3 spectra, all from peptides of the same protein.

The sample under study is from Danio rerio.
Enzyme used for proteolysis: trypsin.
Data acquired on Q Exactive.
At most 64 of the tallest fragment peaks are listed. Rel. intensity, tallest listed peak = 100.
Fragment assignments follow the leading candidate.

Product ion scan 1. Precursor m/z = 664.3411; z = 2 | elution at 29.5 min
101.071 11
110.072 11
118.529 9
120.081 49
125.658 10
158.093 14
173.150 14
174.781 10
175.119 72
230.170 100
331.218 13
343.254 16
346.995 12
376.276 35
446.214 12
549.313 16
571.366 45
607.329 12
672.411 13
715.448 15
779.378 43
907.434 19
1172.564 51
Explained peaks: 230.170 whole tag, 175.119 y1, 120.081 Imm-F, 779.378 b5, 907.434 b6, 549.313 y4, 158.093 y1-NH3, 331.218 b1, 607.329 b3, 101.071 Imm-Q
Potential peptides:
* (tmt)-TFEGDQVFR, near certain

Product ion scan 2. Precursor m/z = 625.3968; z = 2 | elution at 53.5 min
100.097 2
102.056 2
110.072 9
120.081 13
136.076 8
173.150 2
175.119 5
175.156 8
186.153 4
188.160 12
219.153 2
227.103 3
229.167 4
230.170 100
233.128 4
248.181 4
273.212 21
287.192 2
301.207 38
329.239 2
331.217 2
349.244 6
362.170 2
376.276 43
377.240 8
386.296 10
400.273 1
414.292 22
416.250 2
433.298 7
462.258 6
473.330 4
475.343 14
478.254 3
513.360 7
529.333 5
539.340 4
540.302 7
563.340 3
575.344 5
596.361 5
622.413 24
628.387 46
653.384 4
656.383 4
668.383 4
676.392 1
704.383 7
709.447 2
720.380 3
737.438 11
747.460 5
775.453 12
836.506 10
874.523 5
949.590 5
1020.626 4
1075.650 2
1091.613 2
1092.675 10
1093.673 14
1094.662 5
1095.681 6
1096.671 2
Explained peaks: 230.170 whole tag, 628.387 b4, 376.276 y1, 301.207 b1, 622.413 y3, 414.292 b2, 273.212 a1, 475.343 y2, 120.081 Imm-F, 775.453 b5, 737.438 y4, 386.296 a2, 836.506 y5, 513.360 b3, 874.523 b6, 747.460 a5, 949.590 y6, 362.170 int VDF
Potential peptides:
* (tmt)-AIVDFVK(tmt), near certain

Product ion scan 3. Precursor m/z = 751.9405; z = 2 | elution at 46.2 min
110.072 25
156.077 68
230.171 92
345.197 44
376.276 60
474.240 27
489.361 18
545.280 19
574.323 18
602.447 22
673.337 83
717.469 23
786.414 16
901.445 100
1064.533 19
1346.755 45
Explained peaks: 901.445 b6, 230.171 whole tag, 673.337 b4, 376.276 y1, 345.197 b1, 474.240 b2, 717.469 y4, 602.447 y3, 545.280 b3, 489.361 y2, 786.414 b5
Potential peptides:
* (tmt)-DEAQIDLLK(tmt), near certain

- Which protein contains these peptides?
  Carboxypeptidase A1 (cpa5, Q6PHV5).

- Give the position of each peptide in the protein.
  TFEGDQVFR (19-27), DEAQIDLLK (32-40), AIVDFVK (288-294).

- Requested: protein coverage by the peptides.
  Of 419 residues, they cover 25 (6%).